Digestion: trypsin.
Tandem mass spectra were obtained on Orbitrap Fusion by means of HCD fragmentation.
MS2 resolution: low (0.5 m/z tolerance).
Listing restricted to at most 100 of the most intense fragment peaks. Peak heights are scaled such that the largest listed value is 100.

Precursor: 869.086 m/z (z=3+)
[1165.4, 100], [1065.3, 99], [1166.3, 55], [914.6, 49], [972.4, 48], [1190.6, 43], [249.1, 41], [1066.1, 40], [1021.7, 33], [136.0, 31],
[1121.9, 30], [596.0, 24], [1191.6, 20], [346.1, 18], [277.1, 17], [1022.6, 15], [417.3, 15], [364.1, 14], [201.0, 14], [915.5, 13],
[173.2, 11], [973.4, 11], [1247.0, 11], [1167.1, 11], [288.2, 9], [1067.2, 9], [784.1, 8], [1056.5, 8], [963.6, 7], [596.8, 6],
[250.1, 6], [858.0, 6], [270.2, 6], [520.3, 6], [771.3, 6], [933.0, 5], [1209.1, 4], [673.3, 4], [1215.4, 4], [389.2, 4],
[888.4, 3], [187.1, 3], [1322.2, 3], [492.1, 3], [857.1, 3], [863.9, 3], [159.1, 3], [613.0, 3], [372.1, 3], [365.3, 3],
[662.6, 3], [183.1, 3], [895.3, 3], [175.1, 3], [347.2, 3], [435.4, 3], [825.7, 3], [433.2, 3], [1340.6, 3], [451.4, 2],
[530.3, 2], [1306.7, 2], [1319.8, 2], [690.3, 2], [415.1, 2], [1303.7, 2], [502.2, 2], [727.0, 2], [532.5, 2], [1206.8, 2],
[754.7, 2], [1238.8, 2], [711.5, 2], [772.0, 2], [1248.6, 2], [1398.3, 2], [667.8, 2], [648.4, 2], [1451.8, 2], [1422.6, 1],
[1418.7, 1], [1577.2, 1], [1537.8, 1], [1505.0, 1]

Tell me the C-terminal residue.
Arginine (R).

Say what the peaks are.
136.0 → immonium Y
175.1 → y1
249.1 → a2
277.1 → b2
346.1 → b3-H2O or y5++
364.1 → b3
613.0 → y9++
662.6 → y10++
673.3 → y5-NH3
690.3 → y5
727.0 → y11++
784.1 → y12++
914.6 → y14++
972.4 → y15++
1021.7 → y16++
1065.3 → y17++
1121.9 → y18++
1165.4 → y19++
1247.0 → y20++

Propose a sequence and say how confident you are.
1) LYSLSVDNFNEVLEEYPMMRR, 0.99

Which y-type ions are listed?
y1, y5, y9, y10, y11, y12, y14, y15, y16, y17, y18, y19 and y20.

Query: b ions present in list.
b2 and b3.